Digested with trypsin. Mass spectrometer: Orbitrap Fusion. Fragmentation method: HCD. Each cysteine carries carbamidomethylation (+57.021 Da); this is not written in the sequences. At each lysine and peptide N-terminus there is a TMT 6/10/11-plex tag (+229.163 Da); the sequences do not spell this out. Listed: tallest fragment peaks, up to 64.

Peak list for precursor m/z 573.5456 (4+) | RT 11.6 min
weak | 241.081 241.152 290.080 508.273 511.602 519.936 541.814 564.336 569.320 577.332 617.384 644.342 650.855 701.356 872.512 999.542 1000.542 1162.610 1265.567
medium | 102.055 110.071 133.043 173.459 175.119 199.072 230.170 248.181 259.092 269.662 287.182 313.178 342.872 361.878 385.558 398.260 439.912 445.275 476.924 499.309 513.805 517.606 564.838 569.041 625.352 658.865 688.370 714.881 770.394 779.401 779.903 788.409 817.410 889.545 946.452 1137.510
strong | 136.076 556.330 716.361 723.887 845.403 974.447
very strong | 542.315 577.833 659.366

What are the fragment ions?
577.833 = y9^2, 659.366 = y10^2, 542.315 = y8^2, 974.447 = b7, 556.330 = b4, 845.403 = b6, 723.887 = y11^2, 136.076 = immonium Y, 716.361 = b5, 499.309 = b3, 788.409 = y12^2, 102.055 = immonium E, 445.275 = y6^2, 513.805 = y7^2, 398.260 = b2, 133.043 = immonium C(cam), 714.881 = y11-18^2, 230.170 = intact tag, 342.872 = y7^3, 688.370 = a5, 385.558 = y9^3, 259.092 = internal EE, 110.071 = immonium H, 439.912 = y10^3, 175.119 = y1, 946.452 = a7, 817.410 = a6, 779.903 = y12-17^2, 361.878 = y8^3, 779.401 = y12-18^2, 889.545 = y6, 569.041 = prec-18^4, 1137.510 = b8, 290.080 = internal CE, 569.320 = y9-17^2, 241.081 = internal EE-18, 1265.567 = b10, 650.855 = y10-17^2, 872.512 = y6-17

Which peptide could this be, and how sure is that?
PATGCEEYAGHGQATKR
Certainty: near certain

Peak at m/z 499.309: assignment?
That peak, m/z 499.309, is b3: the first 3 residues (PAT), charge 1+.

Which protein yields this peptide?
Golgi-associated RAB2 interactor protein 4 (GARIN4, Q8IYT1), residues 91 to 107.

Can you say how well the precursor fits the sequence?
The calculated m/z comes out at 573.5455, for an error of +0.1 ppm.